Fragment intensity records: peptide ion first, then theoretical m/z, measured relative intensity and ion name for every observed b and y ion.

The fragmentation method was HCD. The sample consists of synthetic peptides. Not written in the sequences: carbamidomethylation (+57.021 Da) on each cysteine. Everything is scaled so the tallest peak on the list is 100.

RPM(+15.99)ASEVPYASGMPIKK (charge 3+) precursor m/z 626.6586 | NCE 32
147.113 13 y(1)
254.161 1 b(2)
275.208 11 y(2)
280.136 2 b(5)++
344.658 4 b(6)++
380.723 4 y(7)++
394.192 9 b(7)++
416.241 4 y(8)++
442.718 13 b(8)++
472.234 3 b(4)
485.345 25 y(4)
497.773 2 y(9)++
524.250 3 b(9)++
546.299 40 y(10)++
559.266 4 b(5)
559.769 3 b(10)++
603.285 1 b(11)++
616.385 4 y(5)
673.407 14 y(6)
688.308 75 b(6)
760.439 35 y(7)
787.377 100 b(7)
831.476 40 y(8)
861.434 1 y(16)++
884.429 1 b(8)
994.539 21 y(9)
1047.493 5 b(9)
1091.592 23 y(10)
1118.530 1 b(10)

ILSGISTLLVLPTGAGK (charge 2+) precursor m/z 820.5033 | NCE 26
147.113 7 y(1)
204.134 7 y(2)
227.175 32 b(2)
275.171 4 y(3)
314.207 9 b(3)
332.193 7 y(4)
371.229 46 b(4)
484.313 18 b(5)
530.293 100 y(6)
571.345 5 b(6)
643.377 76 y(7)
672.393 15 b(7)
742.446 50 y(8)
785.477 11 b(8)
855.530 63 y(9)
898.561 9 b(9)
968.614 30 y(10)
997.629 14 b(10)
1069.662 26 y(11)
1156.694 83 y(12)
1269.778 6 y(13)
1326.799 11 y(14)
1413.831 28 y(15)

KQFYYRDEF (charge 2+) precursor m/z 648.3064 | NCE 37
166.086 5 y(1)
257.161 7 b(2)
404.229 2 b(3)
410.156 1 y(3)
501.246 2 b(7)++
565.767 1 b(8)++
566.257 7 y(4)
729.320 21 y(5)
892.384 55 y(6)
1039.452 100 y(7)
1167.510 48 y(8)

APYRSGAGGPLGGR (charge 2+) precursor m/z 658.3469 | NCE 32
169.097 19 b(2)
175.119 36 y(1)
232.140 6 y(2)
289.162 17 y(3)
332.160 3 b(3)
409.201 14 b(9)++
457.728 5 b(10)++
488.262 28 b(4)
492.770 16 y(11)++
499.299 6 y(5)
556.320 6 y(6)
574.302 20 y(12)++
613.342 31 y(7)
622.828 13 y(13)++
632.315 6 b(6)
684.379 11 y(8)
703.352 12 b(7)
741.400 37 y(9)
760.374 6 b(8)
817.395 53 b(9)
828.432 100 y(10)
1027.532 31 b(11)
1084.553 13 b(12)
1141.575 26 b(13)

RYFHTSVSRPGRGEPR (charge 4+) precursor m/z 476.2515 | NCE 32
175.119 16 y(1)
272.172 100 y(2)
302.653 23 b(4)++
308.842 1 y(8)+++
320.172 2 b(2)
337.853 1 y(9)+++
353.177 11 b(5)++
370.876 1 y(10)+++
384.709 8 y(7)++
396.693 3 b(6)++
399.886 3 y(11)+++
433.569 13 y(12)+++
446.227 1 b(7)++
458.236 8 y(4)
462.760 3 y(8)++
467.240 37 b(3)
479.255 7 y(13)+++
482.257 9 b(12)+++
501.264 3 b(13)+++
506.276 7 y(9)++
528.278 10 y(14)+++
544.278 84 b(14)+++
555.810 5 y(10)++
567.794 3 b(9)++
576.629 6 b(15)+++
582.633 23 y(15)+++
599.326 20 y(11)++
604.299 11 b(4)
649.850 14 y(12)++
718.379 2 y(13)++
751.392 2 b(13)++
791.914 1 y(14)++

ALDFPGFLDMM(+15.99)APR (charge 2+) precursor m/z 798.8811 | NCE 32
175.119 3 y(1)
185.128 29 b(2)
272.172 9 y(2)
300.155 100 b(3)
343.209 6 y(3)
447.224 5 b(4)
490.244 5 y(4)
498.736 1 y(8)++
544.277 6 b(5)
575.773 60 y(10)++
601.298 2 b(6)
621.285 17 y(5)
649.307 12 y(11)++
736.312 19 y(6)
748.366 1 b(7)
849.396 18 y(7)
996.464 7 y(8)
1053.486 22 y(9)
1150.538 63 y(10)
1297.607 3 y(11)
1412.634 4 y(12)

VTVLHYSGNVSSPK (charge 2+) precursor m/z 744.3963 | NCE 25
147.113 15 y(1)
201.123 10 b(2)
244.166 56 y(2)
300.192 24 b(3)
331.198 13 y(3)
413.276 10 b(4)
538.262 100 y(10)++
550.335 53 b(5)
594.804 66 y(11)++
644.338 44 y(12)++
688.362 15 y(7)
694.862 41 y(13)++
713.398 33 b(6)
775.394 66 y(8)
938.458 98 y(9)
1075.517 91 y(10)
1157.595 8 b(11)
1188.601 25 y(11)
1244.627 24 b(12)

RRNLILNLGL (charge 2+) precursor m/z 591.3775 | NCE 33
132.102 14 y(1)
189.123 22 y(2)
302.207 12 y(3)
327.214 14 b(5)++
383.756 18 b(6)++
416.250 4 y(4)
440.777 100 b(7)++
497.319 36 b(8)++
525.830 54 b(9)++
653.421 7 b(5)
766.505 8 b(6)
880.548 19 b(7)
1050.653 3 b(9)

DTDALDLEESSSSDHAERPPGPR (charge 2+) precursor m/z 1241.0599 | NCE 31
175.119 2 y(1)
217.082 2 b(2)
272.172 4 y(2)
332.109 4 b(3)
403.146 8 b(4)
426.246 2 y(4)
516.230 3 b(5)
523.299 35 y(5)
631.257 7 b(6)
653.318 3 y(12)++
679.400 15 y(6)
696.834 4 y(13)++
740.350 23 y(14)++
744.341 6 b(7)
804.872 14 y(15)++
869.393 2 y(16)++
873.384 4 b(8)
879.480 2 y(8)
925.935 100 y(17)++
983.448 7 y(18)++
1002.426 3 b(9)
1016.538 71 y(9)
1039.990 3 y(19)++
1075.509 74 y(20)++
1089.458 2 b(10)
1133.023 4 y(21)++
1154.004 2 b(22)++
1183.546 55 y(22)++
1218.597 1 y(11)
1350.554 1 b(13)
1392.661 2 y(13)
1465.581 4 b(14)
1479.693 1 y(14)
1802.720 6 b(17)
1958.821 5 b(18)

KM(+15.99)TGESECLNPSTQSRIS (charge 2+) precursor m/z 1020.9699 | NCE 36
276.138 11 b(2)
375.235 4 y(3)
377.185 2 b(3)
462.267 13 y(4)
563.249 4 b(5)
590.326 11 y(5)
632.271 3 b(11)++
650.281 2 b(6)
691.373 11 y(6)
778.405 10 y(7)
779.324 4 b(7)
875.458 100 y(8)
911.907 4 b(16)++
968.449 4 b(17)++
989.501 82 y(9)
1052.439 2 b(9)
1166.482 7 b(10)
1262.616 15 y(11)
1391.658 5 y(12)
1478.690 8 y(13)
1607.733 2 y(14)

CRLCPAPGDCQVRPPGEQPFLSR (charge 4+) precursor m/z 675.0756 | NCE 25
175.119 1 y(1)
295.631 8 b(4)++
310.182 5 y(5)++
344.157 15 b(5)++
379.675 24 b(6)++
428.202 2 b(7)++
590.254 22 b(4)
619.356 13 y(5)
642.346 5 y(11)++
647.320 71 y(17)+++
691.881 8 y(12)++
703.350 4 y(19)+++
747.415 2 y(6)
755.910 8 y(13)++
758.344 39 b(6)
785.855 3 b(13)++
835.925 9 y(14)++
893.439 3 y(15)++
912.418 10 b(8)
921.949 8 y(16)++
970.476 100 y(17)++
975.940 6 b(17)++
1027.445 2 b(9)
1039.969 1 b(18)++

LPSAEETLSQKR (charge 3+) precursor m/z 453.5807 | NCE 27
175.119 4 y(1)
211.144 7 b(2)
216.140 1 y(3)++
259.656 4 y(4)++
298.176 1 b(3)
303.214 2 y(2)
316.198 2 y(5)++
366.722 5 y(6)++
369.213 1 b(4)
431.272 3 y(3)
495.764 9 y(8)++
498.256 1 b(5)
518.305 21 y(4)
531.283 18 y(9)++
574.799 79 y(10)++
623.325 100 y(11)++
627.298 1 b(6)
631.389 7 y(5)
728.346 3 b(7)
732.436 7 y(6)
841.430 1 b(8)
861.479 5 y(7)
990.521 3 y(8)
1061.559 2 y(9)
1148.591 2 y(10)

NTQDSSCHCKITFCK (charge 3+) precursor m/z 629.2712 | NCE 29
147.113 21 y(1)
216.098 28 b(2)
307.143 18 y(2)
454.212 14 y(3)
478.738 6 y(7)++
547.268 7 y(8)++
555.260 28 y(4)
668.344 7 y(5)
670.799 7 y(10)++
714.315 48 y(11)++
771.829 100 y(12)++
835.858 54 y(13)++
956.469 20 y(7)